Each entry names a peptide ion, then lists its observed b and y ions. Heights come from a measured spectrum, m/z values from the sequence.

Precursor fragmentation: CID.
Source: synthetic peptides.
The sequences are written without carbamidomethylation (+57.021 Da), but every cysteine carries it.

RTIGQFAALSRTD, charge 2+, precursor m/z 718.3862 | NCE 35
235.092 <3> [y2]
258.156 <2> [b2]
352.198 <1> [b6²⁺]
367.196 <1> [y7²⁺]
371.240 <2> [b3]
387.716 <2> [b7²⁺]
391.194 <2> [y3]
423.235 <2> [b8²⁺]
428.262 <4> [b4]
478.226 <7> [y4]
523.293 <1> [b10²⁺]
533.270 <1> [y10²⁺]
556.320 <10> [b5]
589.812 <1> [y11²⁺]
591.310 <6> [y5]
601.344 <100> [b11²⁺]
640.336 <2> [y12²⁺]
651.867 <31> [b12²⁺]
662.347 <11> [y6]
703.389 <19> [b6]
733.384 <8> [y7]
774.426 <21> [b7]
845.463 <41> [b8]
880.452 <12> [y8]
958.547 <42> [b9]
1008.511 <3> [y9]
1045.579 <18> [b10]
1065.532 <14> [y10]
1178.616 <17> [y11]
1201.680 <1> [b11]
1279.664 <23> [y12]

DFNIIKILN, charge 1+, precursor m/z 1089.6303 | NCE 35
359.229 <1> [y3]
377.146 <12> [b3]
487.324 <7> [y4]
490.230 <29> [b4]
600.408 <4> [y5]
603.314 <32> [b5]
713.492 <2> [y6]
731.409 <5> [b6]
827.535 <6> [y7]
844.493 <100> [b7]
957.577 <69> [b8]
974.603 <7> [y8]

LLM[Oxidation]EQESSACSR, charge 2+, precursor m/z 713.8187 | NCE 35
227.175 <2> [b2]
262.151 <9> [y2]
334.145 <1> [y6²⁺]
374.211 <11> [b3]
422.182 <34> [y3]
462.696 <1> [y8²⁺]
493.219 <32> [y4]
503.253 <11> [b4]
527.217 <1> [y9²⁺]
580.251 <39> [y5]
600.735 <100> [y10²⁺]
631.312 <24> [b5]
657.277 <14> [y11²⁺]
667.283 <75> [y6]
760.355 <30> [b6]
796.325 <61> [y7]
847.387 <14> [b7]
924.384 <39> [y8]
934.419 <10> [b8]
1005.456 <14> [b9]
1053.427 <50> [y9]
1165.486 <11> [b10]
1200.462 <19> [y10]
1252.518 <4> [b11]

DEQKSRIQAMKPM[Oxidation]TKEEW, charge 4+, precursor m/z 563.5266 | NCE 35
205.097 <20> [y1]
245.077 <15> [b2]
251.119 <2> [b4²⁺]
286.487 <2> [b7³⁺]
296.142 <2> [y4²⁺]
329.174 <3> [b8³⁺]
334.140 <2> [y2]
355.508 <4> [y8³⁺]
372.685 <6> [b6²⁺]
373.135 <10> [b3]
396.533 <2> [b10³⁺]
399.188 <4> [y9³⁺]
420.184 <5> [y6²⁺]
429.227 <7> [b7²⁺]
439.231 <3> [b11³⁺]
463.182 <15> [y3]
468.710 <22> [y7²⁺]
493.257 <24> [b8²⁺]
501.230 <16> [b4]
503.248 <33> [y12³⁺]
532.758 <14> [y8²⁺]
584.292 <56> [y14³⁺]
588.262 <20> [b5]
591.277 <13> [y4]
594.296 <22> [b10²⁺]
596.975 <13> [b15³⁺]
598.278 <10> [y9²⁺]
626.990 <63> [y15³⁺]
633.797 <34> [y10²⁺]
639.989 <17> [b16³⁺]
658.343 <35> [b11²⁺]
669.677 <70> [y16³⁺]
683.003 <100> [b17³⁺]
692.325 <15> [y5]
697.826 <11> [y11²⁺]
706.869 <7> [b12²⁺]
744.363 <36> [b6]
754.368 <6> [y12²⁺]
780.387 <10> [b13²⁺]
830.911 <10> [b14²⁺]
832.418 <3> [y13²⁺]
839.360 <5> [y6]
857.448 <3> [b7]
894.958 <4> [b15²⁺]
936.413 <8> [y7]
959.480 <1> [b16²⁺]
985.506 <1> [b8]
1004.011 <1> [y16²⁺]
1056.543 <2> [b9]
1064.508 <1> [y8]
1068.532 <1> [y17²⁺]
1187.584 <1> [b10]
1195.549 <1> [y9]
1266.586 <1> [y10]
1315.679 <1> [b11]